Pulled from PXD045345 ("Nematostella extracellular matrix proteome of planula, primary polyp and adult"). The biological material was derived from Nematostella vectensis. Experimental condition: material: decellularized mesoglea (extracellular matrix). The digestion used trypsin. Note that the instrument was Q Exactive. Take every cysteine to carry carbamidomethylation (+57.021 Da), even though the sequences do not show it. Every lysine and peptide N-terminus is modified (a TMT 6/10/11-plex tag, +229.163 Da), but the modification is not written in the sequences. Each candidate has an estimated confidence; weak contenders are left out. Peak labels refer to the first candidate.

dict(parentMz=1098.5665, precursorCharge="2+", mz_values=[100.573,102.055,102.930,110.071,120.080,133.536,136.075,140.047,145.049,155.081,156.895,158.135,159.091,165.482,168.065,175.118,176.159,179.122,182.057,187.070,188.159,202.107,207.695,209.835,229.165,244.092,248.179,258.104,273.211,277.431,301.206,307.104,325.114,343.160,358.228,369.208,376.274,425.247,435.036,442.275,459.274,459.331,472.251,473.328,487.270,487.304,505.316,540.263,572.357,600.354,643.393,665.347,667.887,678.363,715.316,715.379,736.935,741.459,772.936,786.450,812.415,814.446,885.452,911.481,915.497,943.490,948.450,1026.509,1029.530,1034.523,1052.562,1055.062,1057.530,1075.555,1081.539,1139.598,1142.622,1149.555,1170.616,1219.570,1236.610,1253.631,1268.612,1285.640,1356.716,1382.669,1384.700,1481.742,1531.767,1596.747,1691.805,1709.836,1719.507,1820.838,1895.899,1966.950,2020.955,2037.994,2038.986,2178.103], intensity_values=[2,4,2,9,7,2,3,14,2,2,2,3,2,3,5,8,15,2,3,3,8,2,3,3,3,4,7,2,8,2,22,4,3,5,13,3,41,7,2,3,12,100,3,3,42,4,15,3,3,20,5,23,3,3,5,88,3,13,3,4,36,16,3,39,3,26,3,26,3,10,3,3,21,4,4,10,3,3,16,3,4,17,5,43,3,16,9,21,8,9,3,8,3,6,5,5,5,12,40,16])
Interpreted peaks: {"imm. E": 102.055, "imm. F": 120.080, "int GE": 187.070, "int EN": 244.092, "a1": 273.211, "b1": 301.206, "int VEN": 343.160, "b2": 358.228, "y1": 376.274, "a3": 459.274, "b3": 487.270, "y2-H2O": 487.304, "y2": 505.316, "a4": 572.357, "b4": 600.354, "y3": 665.347, "b5": 715.379, "a6": 786.450, "y4": 812.415, "b6": 814.446, "y5": 911.481, "a7": 915.497, "b7": 943.490, "y14^2": 948.450, "y6": 1026.509, "a8": 1029.530, "b8": 1057.530, "y7": 1139.598, "a9": 1142.622, "b9": 1170.616, "y8-NH3": 1236.610, "y8": 1253.631, "b10-NH3": 1268.612, "b10": 1285.640, "a11": 1356.716, "y9": 1382.669, "b11": 1384.700, "y10": 1481.742, "b12": 1531.767, "y11": 1596.747, "b13": 1691.805, "y12": 1709.836, "b14": 1820.838, "y14": 1895.899}
Shortlist:
1. AGELDVENIDVFCEK - high, 99%
Elemental formula: C90[13C]8H156N20[15N]2O32S
Theoretical neutral mass: 2195.1186 Da
Precursor mass error: -0.1 ppm
Protein's organism: Nematostella vectensis
Measured neutral mass: 2195.118 Da